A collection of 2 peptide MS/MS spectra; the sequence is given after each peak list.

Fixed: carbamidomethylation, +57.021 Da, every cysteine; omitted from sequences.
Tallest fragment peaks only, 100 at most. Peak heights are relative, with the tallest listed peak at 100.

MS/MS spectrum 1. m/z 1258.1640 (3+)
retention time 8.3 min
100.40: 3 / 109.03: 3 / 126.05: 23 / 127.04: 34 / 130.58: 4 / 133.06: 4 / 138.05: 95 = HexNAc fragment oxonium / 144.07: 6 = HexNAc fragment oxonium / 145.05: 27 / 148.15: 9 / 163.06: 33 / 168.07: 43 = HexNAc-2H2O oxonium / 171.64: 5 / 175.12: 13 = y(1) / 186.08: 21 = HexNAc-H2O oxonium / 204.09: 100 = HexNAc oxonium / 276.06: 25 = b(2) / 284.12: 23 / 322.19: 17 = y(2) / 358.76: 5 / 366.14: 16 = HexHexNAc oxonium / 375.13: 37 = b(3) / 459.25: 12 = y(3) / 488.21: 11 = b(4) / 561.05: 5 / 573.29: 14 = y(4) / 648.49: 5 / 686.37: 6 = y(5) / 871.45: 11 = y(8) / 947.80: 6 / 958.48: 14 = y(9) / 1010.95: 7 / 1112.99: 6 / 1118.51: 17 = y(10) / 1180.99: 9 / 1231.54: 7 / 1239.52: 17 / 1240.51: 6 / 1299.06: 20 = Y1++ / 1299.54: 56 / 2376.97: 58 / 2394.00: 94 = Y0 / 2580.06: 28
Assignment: DCVLQCEEQN[Glycan:HexNAc2Hex6]CSGGALNHFR [very likely]

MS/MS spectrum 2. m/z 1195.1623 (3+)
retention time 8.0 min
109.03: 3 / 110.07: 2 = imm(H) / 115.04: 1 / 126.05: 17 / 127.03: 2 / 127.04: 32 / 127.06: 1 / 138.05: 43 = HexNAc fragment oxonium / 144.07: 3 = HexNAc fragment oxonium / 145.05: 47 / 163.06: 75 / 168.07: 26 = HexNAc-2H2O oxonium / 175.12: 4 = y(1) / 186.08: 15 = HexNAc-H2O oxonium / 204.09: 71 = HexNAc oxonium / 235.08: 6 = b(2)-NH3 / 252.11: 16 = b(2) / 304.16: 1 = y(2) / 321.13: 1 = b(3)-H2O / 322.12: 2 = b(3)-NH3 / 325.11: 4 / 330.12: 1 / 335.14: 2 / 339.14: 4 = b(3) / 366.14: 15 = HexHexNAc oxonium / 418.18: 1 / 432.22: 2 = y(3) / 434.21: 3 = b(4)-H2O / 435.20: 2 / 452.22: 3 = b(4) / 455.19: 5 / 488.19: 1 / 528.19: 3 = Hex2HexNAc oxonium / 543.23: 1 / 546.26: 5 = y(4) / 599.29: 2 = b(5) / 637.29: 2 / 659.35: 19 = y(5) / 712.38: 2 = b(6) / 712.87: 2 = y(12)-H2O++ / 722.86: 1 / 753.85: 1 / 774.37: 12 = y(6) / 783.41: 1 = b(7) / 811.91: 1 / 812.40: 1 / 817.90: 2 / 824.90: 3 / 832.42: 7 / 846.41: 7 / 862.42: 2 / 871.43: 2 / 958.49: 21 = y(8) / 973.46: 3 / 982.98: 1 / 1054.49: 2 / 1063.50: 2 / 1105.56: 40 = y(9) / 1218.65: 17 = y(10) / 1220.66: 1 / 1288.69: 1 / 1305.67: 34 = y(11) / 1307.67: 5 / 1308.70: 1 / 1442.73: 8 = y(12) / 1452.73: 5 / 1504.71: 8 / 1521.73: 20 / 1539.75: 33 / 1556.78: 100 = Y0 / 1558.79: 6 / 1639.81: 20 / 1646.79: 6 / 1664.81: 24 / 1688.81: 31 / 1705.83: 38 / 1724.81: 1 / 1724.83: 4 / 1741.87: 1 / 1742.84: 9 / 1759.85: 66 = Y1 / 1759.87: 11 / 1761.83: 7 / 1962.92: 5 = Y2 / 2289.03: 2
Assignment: N[Glycan:HexNAc2Hex10]HSIFLADINQER [very likely]

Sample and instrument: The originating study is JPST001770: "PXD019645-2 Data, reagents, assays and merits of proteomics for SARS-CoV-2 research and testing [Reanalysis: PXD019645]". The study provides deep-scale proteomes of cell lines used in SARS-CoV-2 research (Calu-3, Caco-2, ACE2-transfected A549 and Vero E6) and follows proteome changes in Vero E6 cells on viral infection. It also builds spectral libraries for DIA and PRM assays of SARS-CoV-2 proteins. Proteins were subjected to digestion with trypsin. Instrument = Orbitrap Fusion Lumos.